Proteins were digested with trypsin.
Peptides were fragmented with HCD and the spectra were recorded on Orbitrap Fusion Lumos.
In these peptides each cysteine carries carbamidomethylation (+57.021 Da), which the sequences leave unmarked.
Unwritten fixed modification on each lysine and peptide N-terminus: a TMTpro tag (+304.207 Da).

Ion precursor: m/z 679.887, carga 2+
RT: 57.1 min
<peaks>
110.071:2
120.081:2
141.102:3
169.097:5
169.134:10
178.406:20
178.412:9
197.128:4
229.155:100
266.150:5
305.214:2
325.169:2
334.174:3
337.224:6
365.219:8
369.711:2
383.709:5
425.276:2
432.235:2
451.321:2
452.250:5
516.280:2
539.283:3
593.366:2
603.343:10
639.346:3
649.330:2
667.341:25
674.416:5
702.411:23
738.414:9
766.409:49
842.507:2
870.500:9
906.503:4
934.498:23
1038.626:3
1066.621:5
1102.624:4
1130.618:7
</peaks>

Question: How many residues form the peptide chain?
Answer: A total of 10 residues.

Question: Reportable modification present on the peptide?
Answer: Yes, this peptide has oxidation on M1.

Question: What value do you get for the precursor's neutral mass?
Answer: Using (m/z − 1.00728) × 2, the mass is 1357.759 Da.

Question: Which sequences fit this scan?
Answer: M[+15.9949]SQVPAPVPL 99%

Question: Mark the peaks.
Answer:
| m/z | ion |
|---|---|
| 229.155 | y2 |
| 766.409 | b4 |
| 667.341 | b3 |
| 934.498 | b6 |
| 702.411 | b4-CH4SO |
| 169.134 | int. VP-CO |
| 603.343 | b3-CH4SO |
| 738.414 | a4 |
| 870.500 | b6-CH4SO |
| 365.219 | int. VPAP |
| 1130.618 | b8 |
| 1066.621 | b8-CH4SO |
| 452.250 | b1 |
| 169.097 | int. PA |
| 266.150 | int. PAP |
| 1102.624 | a8 |
| 197.128 | int. VP |
| 906.503 | a6 |
| 539.283 | b2 |
| 639.346 | a3 |
| 141.102 | int. PA-CO |
| 593.366 | y6 |
| 649.330 | b3-H2O |
| 425.276 | y4 |
| 305.214 | cleaved tag |

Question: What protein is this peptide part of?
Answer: Serine/arginine repetitive matrix protein 2 (SRRM2, Q9UQ35), residues 2208 to 2217.

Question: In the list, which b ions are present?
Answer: b1, b2, b3, b4, b6 and b8.